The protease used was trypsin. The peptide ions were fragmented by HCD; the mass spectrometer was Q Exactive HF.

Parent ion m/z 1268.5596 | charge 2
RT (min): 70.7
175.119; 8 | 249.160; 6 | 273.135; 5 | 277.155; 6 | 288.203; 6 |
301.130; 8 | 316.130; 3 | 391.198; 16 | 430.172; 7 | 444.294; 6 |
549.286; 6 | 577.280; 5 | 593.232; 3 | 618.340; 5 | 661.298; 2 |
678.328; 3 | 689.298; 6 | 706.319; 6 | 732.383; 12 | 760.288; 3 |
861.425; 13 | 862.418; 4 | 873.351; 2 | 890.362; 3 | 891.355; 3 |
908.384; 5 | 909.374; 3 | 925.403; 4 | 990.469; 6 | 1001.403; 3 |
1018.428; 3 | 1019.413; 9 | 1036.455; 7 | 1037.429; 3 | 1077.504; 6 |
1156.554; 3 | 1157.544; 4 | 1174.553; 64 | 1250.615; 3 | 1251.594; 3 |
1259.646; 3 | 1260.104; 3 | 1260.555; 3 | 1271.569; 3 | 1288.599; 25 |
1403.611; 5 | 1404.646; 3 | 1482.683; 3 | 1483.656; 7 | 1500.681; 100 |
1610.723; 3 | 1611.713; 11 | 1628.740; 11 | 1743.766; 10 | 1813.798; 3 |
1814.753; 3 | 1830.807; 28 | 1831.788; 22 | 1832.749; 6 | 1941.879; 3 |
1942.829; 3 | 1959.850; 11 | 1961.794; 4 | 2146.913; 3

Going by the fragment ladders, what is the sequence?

The precursor at m/z 1268.5596 with charge 2+ has a neutral mass of 2535.105 Da.

y ions, from the C-terminus, starting at water plus a proton (19.018):
y1 175.119: +156.101 = R
y2 288.203: +113.084 = L/I
y? 444.294: +156.091 = a gap that may be R, or G + V (this step gives no order)
y? 618.340: +174.046 = possibly S + S
y? 732.383: +114.043 = N
y? 861.425: +129.042 = E
y? 990.469: +129.044 = E
y? 1077.504: +87.035 = S
y? 1174.553: +97.049 = P
y? 1288.599: +114.046 = N
y? 1403.611: +115.012 = D
y? 1500.681: +97.070 = P
y? 1628.740: +128.059 = Q
y? 1743.766: +115.026 = D
y? 1830.807: +87.041 = S
y? 1959.850: +129.043 = E
From the end of the y ladder to the whole peptide (MH+): 576.26 = a gap, left open

Starting from a proton (1.007), the b series reads from the N-terminus:
b2 277.155: +276.148 = a gap that may be L/I + Y (this step gives no order)
b3 391.198: +114.043 = N
b4 577.280: +186.082 = W
b5 706.319: +129.039 = E
b7 908.384: +202.065 = a gap that may be A + M, or D + S (this step gives no order)

The steps fix [276.148 Da]NWESDQPDNPSEEN[174.046 Da][156.091 Da]LR, where a mass stands for residues that they leave open. I and L are not distinguished.

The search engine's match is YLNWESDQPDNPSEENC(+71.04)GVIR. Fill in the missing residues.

- YL: calculated 276.147, observed 276.148
- C(+71.04): calculated 174.046, observed 174.046
- GV: calculated 156.090, observed 156.091
Its calculated mass is 2535.097 Da, and the precursor gives 2535.105.

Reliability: 90%
Fragment matches: y1 (175.119), y2 (288.203), y4 (444.294), y5 (618.340), y6 (732.383), y7 (861.425), y8 (990.469), y9 (1077.504), y10 (1174.553), y11 (1288.599), y12 (1403.611), y13 (1500.681), y14 (1628.740), y15 (1743.766), y16 (1830.807), y17 (1959.850), b2 (277.155), b3 (391.198), b4 (577.280), b5 (706.319), b7 (908.384), y10-H2O (1156.554), y11-NH3 (1271.569), y13-H2O (1482.683), y13-NH3 (1483.656), y14-H2O (1610.723), y14-NH3 (1611.713), y17-NH3 (1942.829), b5-NH3 (689.298), b7-H2O (890.362), b7-NH3 (891.355), b8-H2O (1018.428), b8-NH3 (1019.413), a2 (249.160), a4 (549.286), a5 (678.328), internal NW-CO (273.135), internal NW (301.130), internal WE (316.130), internal NWE (430.172)